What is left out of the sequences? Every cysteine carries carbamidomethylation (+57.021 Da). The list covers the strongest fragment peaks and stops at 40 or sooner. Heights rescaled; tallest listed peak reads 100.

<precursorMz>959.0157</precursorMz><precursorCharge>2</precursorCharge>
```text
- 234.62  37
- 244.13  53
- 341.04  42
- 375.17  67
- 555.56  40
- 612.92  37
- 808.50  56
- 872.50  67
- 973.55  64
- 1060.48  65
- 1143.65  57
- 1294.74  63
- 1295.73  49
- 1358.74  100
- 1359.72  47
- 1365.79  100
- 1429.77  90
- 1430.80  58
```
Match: SVGMIAGGTGITPM(ox)LQVIR (confidence 90%)
Cleavages seen: 7 of 18; Protein: NADH-cytochrome b5 reductase 3 (CYB5R3, P00387); Order not shown by the fragments: S1-G3, G7-T9, G10-I11, P13-R19
Marked peaks: b3 at 244.13, b4 at 375.17, y7-CH4SO at 808.50, y7 at 872.50, y8 at 973.55, y10 at 1143.65, y13-CH4SO at 1294.74, y13 at 1358.74, y14-CH4SO at 1365.79, y14 at 1429.77

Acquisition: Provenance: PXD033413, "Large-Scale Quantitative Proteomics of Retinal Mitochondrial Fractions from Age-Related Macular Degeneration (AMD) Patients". The sample under study is from Homo sapiens. Sample conditions: material: retinal pigment epithelium, organelle-enriched fraction; clinical group: early AMD (Minnesota Grading System stage 2). Digestion: trypsin. Data were collected on Orbitrap Fusion Lumos.